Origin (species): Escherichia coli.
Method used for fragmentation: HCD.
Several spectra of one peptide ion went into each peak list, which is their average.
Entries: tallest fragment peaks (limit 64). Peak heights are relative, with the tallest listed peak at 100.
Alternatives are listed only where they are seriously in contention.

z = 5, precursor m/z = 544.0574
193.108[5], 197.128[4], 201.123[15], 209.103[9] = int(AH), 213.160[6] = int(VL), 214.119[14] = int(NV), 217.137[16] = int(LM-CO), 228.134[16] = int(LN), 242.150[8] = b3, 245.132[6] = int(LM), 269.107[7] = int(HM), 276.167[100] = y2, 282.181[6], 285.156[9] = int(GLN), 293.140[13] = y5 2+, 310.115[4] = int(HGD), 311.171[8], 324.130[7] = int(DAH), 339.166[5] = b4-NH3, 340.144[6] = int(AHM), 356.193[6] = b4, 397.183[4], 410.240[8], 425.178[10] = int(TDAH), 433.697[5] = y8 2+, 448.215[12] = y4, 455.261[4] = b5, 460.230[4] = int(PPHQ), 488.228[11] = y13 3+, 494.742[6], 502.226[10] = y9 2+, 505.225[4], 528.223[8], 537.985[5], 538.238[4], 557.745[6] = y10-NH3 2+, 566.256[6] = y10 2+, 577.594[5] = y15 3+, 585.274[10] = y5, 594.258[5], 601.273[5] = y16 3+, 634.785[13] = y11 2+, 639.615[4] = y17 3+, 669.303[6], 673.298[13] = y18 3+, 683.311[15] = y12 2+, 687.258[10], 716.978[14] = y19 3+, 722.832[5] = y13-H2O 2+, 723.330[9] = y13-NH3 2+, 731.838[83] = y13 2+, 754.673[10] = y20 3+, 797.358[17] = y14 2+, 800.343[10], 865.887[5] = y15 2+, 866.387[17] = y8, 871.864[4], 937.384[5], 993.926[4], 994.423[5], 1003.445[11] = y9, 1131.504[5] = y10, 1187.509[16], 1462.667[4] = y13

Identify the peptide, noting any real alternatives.
AGLNVLMTDAHMPPHQHGSHHGDTR
How sure: 99%
Competing matches: none in contention